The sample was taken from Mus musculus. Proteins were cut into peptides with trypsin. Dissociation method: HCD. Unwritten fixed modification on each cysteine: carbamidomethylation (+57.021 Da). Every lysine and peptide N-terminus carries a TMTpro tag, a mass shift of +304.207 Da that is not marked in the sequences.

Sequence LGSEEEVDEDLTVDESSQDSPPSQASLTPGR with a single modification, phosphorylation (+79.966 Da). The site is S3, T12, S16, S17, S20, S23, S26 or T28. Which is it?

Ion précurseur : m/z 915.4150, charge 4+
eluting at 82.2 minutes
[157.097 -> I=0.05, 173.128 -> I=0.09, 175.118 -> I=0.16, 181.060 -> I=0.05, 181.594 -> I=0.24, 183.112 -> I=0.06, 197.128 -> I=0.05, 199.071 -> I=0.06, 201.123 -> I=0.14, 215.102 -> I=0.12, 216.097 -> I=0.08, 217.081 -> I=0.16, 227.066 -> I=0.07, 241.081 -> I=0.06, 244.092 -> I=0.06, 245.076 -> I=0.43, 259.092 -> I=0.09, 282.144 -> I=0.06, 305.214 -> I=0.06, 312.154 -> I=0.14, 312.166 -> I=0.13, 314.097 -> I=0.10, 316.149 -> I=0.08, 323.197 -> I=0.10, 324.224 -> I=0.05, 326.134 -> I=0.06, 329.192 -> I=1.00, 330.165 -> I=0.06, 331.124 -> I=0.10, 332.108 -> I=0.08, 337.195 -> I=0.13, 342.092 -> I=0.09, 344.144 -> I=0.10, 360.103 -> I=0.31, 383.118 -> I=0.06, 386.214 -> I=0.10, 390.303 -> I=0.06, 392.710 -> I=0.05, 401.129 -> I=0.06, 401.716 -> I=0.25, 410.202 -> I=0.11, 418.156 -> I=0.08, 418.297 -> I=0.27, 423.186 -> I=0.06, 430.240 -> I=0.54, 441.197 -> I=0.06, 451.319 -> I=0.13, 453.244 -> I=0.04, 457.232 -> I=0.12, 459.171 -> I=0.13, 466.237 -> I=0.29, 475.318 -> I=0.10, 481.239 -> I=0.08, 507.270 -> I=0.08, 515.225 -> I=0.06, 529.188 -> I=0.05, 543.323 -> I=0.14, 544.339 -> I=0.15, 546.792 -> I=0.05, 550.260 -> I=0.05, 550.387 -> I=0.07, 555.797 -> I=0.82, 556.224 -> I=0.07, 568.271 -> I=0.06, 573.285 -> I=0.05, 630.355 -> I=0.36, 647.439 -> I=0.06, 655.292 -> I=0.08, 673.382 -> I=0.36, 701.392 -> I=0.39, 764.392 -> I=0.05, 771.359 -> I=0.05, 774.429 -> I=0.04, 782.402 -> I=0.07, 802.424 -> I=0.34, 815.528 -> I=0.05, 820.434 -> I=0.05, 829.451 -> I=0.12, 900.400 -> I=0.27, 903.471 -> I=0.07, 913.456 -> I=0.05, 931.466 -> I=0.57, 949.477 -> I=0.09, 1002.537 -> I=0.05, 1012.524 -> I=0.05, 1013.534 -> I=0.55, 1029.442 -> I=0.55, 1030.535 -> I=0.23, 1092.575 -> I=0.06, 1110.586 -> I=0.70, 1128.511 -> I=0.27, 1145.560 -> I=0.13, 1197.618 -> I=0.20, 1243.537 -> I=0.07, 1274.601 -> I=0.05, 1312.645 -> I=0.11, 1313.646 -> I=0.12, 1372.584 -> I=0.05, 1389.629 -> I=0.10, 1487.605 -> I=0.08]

Localized to S3: LGS(+79.97)EEEVDEDLTVDESSQDSPPSQASLTPGR. A modification at S3 accounts for b5 at 900.400, b6 at 1029.442 and b7 at 1128.511, whereas one at T12 does not. The observation of b5 at 900.400, b6 at 1029.442 and b7 at 1128.511 is consistent with S3 and inconsistent with S16. When tested against b5 at 900.400, b6 at 1029.442 and b7 at 1128.511, the placement at S3 holds and the placement at S17 does not.

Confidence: almost certain
Fragment assignments: y3 329.19; y11^2 555.80; y11 1110.59; b6-H3PO4 931.47; y10 1013.53; b6 1029.44; y4 430.24; internal DE 245.08; y7 701.39; b4-H3PO4 673.38; y6 630.36; b5-H3PO4 802.42; internal DED 360.10; b5 900.40; b1 418.30; b7 1128.51; b7-H3PO4 1030.54; y12 1197.62; y1 175.12; internal ES 217.08; b3-H3PO4 544.34; internal TV 201.12; y5 543.32; internal DLT-H2O 312.15; internal VDED 459.17; b8-H3PO4 1145.56; y3-NH3 312.17; internal VD 215.10; y8 829.45; y13 iso1 1313.65; y13 1312.65; internal PPSQ 410.20; b10-H3PO4 1389.63; b2 475.32; internal SQD 331.12; internal DES-H2O 314.10; internal EVD 344.14; internal EE 259.09; internal DED-H2O 342.09; internal TV-CO 173.13; internal PPSQA 481.24; internal SSQD 418.16; internal SQ 216.10; internal TVD 316.15; internal DES 332.11; b10 1487.61; y10^2 507.27; internal DE-H2O 227.07; b8 1243.54; internal ES-H2O 199.07; y11-H2O 1092.58; intact tag 305.21; internal EE-H2O 241.08; internal SPP 282.14; internal TV-H2O 183.11; internal PPSQAS 568.27; internal DLT 330.17; internal EVD-H2O 326.13; internal QD 244.09; a1 390.30; y11-H2O^2 546.79; b4 771.36; b9-H3PO4 1274.60; b9 1372.58